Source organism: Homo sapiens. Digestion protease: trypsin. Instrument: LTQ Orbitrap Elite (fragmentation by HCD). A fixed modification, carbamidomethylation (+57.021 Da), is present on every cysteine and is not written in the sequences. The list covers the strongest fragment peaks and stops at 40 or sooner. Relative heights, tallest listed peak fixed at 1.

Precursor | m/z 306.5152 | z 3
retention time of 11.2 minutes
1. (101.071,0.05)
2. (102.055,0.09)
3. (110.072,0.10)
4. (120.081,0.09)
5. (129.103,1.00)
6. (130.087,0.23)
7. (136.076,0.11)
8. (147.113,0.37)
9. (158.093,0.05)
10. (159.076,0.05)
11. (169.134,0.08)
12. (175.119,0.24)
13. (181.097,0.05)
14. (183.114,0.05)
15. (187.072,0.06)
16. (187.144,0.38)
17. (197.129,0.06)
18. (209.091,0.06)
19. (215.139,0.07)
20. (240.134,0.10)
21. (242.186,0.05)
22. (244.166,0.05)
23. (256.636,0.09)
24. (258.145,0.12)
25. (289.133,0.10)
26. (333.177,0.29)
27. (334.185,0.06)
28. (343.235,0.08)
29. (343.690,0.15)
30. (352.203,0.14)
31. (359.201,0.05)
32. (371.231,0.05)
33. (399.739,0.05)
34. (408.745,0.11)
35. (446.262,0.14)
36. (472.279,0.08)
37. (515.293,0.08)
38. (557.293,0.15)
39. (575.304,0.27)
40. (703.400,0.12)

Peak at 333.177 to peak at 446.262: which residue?
The distance between the peaks is 113.085, which fits the residue mass of leucine or isoleucine (L/I), 113.084.

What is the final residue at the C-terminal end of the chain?
Lysine (K).

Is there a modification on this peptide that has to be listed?
No, there is none to report.

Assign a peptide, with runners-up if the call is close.
TLKELGEK (very strong, 99%)

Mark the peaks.
* 102.055 = immonium E
* 129.103 = y1-H2O+
* 130.087 = y1-NH3+
* 147.113 = y1+
* 159.076 = int GE-CO
* 187.072 = int GE
* 187.144 = a2+
* 197.129 = b2-H2O+
* 215.139 = b2+
* 242.186 = int LK
* 258.145 = y2-H2O+
* 333.177 = y3+
* 343.235 = b3+
* 343.690 = y6-NH3++
* 352.203 = y6++
* 371.231 = int LKE
* 399.739 = y7-H2O++
* 408.745 = y7++
* 446.262 = y4+
* 472.279 = b4+
* 557.293 = y5-H2O+
* 575.304 = y5+
* 703.400 = y6+

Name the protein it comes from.
RNA-binding protein 27 (RBM27, Q9P2N5), residues 865 to 872.